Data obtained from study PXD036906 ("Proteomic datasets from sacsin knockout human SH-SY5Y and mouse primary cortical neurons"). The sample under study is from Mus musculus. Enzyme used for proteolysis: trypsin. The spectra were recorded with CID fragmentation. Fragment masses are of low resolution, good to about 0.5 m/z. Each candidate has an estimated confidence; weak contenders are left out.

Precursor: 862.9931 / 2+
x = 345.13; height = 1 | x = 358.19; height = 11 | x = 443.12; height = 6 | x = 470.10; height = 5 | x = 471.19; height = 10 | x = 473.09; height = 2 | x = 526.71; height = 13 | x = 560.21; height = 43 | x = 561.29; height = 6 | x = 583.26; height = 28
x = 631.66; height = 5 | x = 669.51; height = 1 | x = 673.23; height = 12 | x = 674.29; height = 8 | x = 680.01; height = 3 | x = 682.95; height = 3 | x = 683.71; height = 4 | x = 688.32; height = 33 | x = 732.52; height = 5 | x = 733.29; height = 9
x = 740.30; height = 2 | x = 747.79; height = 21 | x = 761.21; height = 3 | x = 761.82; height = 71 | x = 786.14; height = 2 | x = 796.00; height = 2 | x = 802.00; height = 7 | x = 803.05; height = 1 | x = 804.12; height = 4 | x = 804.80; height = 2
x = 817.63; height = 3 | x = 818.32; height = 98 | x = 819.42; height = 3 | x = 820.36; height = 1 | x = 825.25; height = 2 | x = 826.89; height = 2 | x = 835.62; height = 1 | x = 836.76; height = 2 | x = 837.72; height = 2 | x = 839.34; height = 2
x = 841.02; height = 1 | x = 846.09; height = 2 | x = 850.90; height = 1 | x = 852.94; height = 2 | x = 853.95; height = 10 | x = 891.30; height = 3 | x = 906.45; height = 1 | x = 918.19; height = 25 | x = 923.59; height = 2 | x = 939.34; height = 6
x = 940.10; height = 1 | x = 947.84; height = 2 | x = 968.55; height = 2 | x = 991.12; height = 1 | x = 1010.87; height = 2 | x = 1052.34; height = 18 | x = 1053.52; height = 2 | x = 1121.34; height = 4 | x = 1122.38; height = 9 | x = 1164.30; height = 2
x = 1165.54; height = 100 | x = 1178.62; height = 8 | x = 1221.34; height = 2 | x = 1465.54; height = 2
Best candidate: [+229.1629]-DNTIEHLLPLFLA [0.99]
Modified residues: a TMT 6/10/11-plex tag on the N-terminus; Precursor error: +0.3 ppm; Share of listed intensity explained: 69%; Protein match: Serine/threonine-protein phosphatase 2A 65 kDa regulatory subunit A alpha isoform (Ppp2r1a, Q76MZ3); Position in protein: 359-371; Organism: Mus musculus; Specificity: one end was not made by the enzyme; Order not shown by the fragments: D1-T3, I4-H6, P9-L10
Labelled peaks: 1165.54 is y10, 818.32 is b12²⁺, 761.82 is b11²⁺, 560.21 is y5, 688.32 is b10²⁺, 583.26 is y10²⁺ or b8²⁺, 1052.34 is b7 or y9, 526.71 is y9²⁺ or b7²⁺, 673.23 is b4 or y6, 853.95 is parent-H2O²⁺, 939.34 is b6, 561.29 is y5 13C, 470.10 is b6²⁺